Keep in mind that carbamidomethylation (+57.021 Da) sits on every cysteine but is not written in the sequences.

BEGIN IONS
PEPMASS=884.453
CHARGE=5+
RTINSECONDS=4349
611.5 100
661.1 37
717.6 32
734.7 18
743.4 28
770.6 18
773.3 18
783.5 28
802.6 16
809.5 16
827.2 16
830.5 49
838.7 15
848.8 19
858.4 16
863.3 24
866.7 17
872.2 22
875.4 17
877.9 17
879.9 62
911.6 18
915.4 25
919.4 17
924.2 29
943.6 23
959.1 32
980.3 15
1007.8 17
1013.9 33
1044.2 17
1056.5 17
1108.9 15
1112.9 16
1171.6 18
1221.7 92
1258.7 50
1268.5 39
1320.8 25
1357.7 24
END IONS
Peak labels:
783.5  y7
911.6  y8 +K
1221.7  y12
611.5  y12^2
1320.8  y13 +V
661.1  y13^2
717.6  y14^2 +I
924.2  y18^2
1108.9  y21^2 +KQI
872.2  y25^3
959.1  y27^3 +ME
919.4  b8
1268.5  b11 +YAD
Best match: IVNDDQSFYADIYMEDGLIKQIGENLIVPGGVKTIEAHGR
Assignment confidence: fairly confident, 90%
Formula: C196H309N51O63S
Monoisotopic mass: 4417.2264 Da
Bonds covered: 11 of 39
From protein: Dihydropyrimidinase-related protein 2 (DPYSL2, A0A6J0VGG7)
Position in protein: 135-174
Neutral mass: 4417.229 Da
Order not shown by the fragments: I1-F8, Y9-D11, I12-Y13, M14-E15, D16-I19, K20-I22, G23-L26, P29-V32, T34-R40

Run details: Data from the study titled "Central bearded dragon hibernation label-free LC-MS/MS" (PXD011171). Sample species: Pogona vitticeps. Proteins were subjected to digestion with trypsin. Source instrument: Orbitrap Fusion Lumos. Low-resolution MS/MS; allow 0.5 m/z on fragment masses.